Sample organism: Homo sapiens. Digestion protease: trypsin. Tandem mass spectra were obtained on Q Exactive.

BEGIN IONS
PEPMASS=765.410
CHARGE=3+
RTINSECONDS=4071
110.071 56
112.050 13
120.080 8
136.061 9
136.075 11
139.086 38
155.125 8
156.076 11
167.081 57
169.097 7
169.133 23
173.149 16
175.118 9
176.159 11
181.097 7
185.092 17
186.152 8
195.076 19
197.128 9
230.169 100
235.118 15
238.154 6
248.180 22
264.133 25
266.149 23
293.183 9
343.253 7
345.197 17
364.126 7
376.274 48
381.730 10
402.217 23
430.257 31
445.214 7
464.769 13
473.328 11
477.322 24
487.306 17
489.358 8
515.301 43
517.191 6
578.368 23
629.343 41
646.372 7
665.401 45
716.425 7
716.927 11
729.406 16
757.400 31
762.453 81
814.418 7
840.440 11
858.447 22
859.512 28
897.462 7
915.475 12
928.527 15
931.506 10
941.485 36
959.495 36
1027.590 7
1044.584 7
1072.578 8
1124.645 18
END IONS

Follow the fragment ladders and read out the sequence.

The precursor has m/z 765.410 and charge 3+, which gives a neutral mass of 2293.208 Da.

y ladder from the C-terminus, baseline water + proton = 19.018:
y1 376.274: +357.256 = K(+229.16)
y2 477.322: +101.048 = T
y3 578.368: +101.046 = T
y4 665.401: +87.033 = S
y5 762.453: +97.052 = P
y6 859.512: +97.059 = P
The last y ion falls 1434.70 short of MH+, which corresponds to a stretch that the mass alone does not identify

The b ions, taken from the N-terminus, build up from a proton (1.007):
b1 345.197: +344.190 = D with the terminal +229.16
b2 402.217: +57.020 = G
b3 515.301: +113.084 = L/I
b4 629.343: +114.042 = N
b5 757.400: +128.057 = Q
b6 858.447: +101.047 = T
b7 959.495: +101.048 = T
b8 1072.578: +113.083 = L/I

From b 1072.578, y 859.512 and the neutral mass: 363.13 = a stretch that the mass alone does not identify

What the steps support is [+229.1629]-DGLNQTTL<363.13>PPSTTK[+229.1629]; they leave the rest open. Each L may be isoleucine.

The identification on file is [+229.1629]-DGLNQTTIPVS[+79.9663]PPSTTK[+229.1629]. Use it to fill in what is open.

363.13 Da is PVS[+79.9663], whose residues add up to 363.120.
Total: 2293.197 Da calculated, 2293.208 Da from the precursor.

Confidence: 0.99
Matched peaks: {"tag ion": 230.169, "y5": 762.453, "int. PS-H2O": 167.081, "y1": 376.274, "y4": 665.401, "b3": 515.301, "b4": 629.343, "b7": 959.495, "b7-H2O": 941.485, "y6^2": 430.257, "b5": 757.400, "y6": 859.512, "y2": 477.322, "b2": 402.217, "int. PV-CO": 169.133, "y3": 578.368, "b6": 858.447, "y9-H3PO4": 1124.645, "a3": 487.306, "int. PS": 185.092, "b1": 345.197, "a5": 729.406, "y7-H3PO4": 928.527, "y7-H3PO4^2": 464.769, "b6-H2O": 840.440, "y5^2": 381.730, "a7": 931.506, "int. PV": 197.128, "b8": 1072.578, "int. PVS[+79.9663]": 364.126, "a8": 1044.584, "y8-H3PO4": 1027.590}